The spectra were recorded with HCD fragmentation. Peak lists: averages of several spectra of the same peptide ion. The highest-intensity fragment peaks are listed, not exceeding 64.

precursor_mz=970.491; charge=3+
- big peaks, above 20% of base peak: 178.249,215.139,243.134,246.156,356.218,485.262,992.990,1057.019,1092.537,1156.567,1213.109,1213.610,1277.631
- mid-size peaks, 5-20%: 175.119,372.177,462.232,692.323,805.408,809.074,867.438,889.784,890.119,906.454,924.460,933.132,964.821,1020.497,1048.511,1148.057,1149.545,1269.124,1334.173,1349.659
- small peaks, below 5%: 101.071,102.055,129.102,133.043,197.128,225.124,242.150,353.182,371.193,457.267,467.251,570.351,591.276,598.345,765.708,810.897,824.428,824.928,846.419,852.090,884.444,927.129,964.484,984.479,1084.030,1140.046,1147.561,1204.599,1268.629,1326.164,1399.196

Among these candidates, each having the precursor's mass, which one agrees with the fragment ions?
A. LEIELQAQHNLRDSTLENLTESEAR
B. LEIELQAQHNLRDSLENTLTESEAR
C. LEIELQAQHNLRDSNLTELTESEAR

LEIELQAQHNLRDSLENTLTESEAR, labeled B.

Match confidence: firm, 99%
Marked peaks: y(1) at 175.119; y(2) at 246.156; y(4) at 462.232; y(5) at 591.276; y(6) at 692.323; y(7) at 805.408; y(8) at 906.454; y(9) at 1020.497; y(10) at 1149.545; y(12) at 1349.659; y(14)++ at 810.897; y(15)++ at 867.438; y(16)++ at 924.460; y(17)++ at 992.990; y(18)++ at 1057.019; y(19)++ at 1092.537; y(20)++ at 1156.567; y(21)++ at 1213.109; y(22)++ at 1277.631; y(22)+++ at 852.090; y(23)++ at 1334.173; y(23)+++ at 889.784; b(2) at 243.134; b(3) at 356.218; b(4) at 485.262; b(5) at 598.345; b(14)++ at 824.428; y(17)-NH3++ at 984.479; y(18)-NH3++ at 1048.511; y(19)-NH3++ at 1084.030; y(20)-H2O++ at 1147.561; y(20)-NH3++ at 1148.057; y(21)-NH3++ at 1204.599; y(22)-H2O++ at 1268.629; y(22)-NH3++ at 1269.124; b(2)-H2O at 225.124; b(4)-H2O at 467.251; a(2) at 215.139; a(4) at 457.267; a(5) at 570.351; precursor-H2O+++ at 964.484; precursor-NH3+++ at 964.821; internal LQ at 242.150; internal ELQ-H2O at 353.182; internal ELQ at 371.193; internal EIE at 372.177; imm Q at 101.071; imm E at 102.055; b(14)++ isotope at 824.928; y(23)+++ isotope at 890.119; y(21)++ isotope at 1213.610